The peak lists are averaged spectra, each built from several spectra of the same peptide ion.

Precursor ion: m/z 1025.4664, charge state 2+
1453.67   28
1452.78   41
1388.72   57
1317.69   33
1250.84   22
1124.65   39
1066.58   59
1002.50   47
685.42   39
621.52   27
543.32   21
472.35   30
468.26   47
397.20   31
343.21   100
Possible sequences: {"AAINDIAESVM[Oxidation]SFNM[Oxidation]NYK": 0.60, "something else": 0.40}
Peak labels: 685.42 -> y5, 1066.58 -> y8 +M[Oxidation]SF, 1452.78 -> y12, 468.26 -> b5-NH3, 1453.67 -> y12 isotope

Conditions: In terms of species, the sample is from Zea mays. Fragmentation mode: HCD. Fragment tolerance: 0.5 m/z.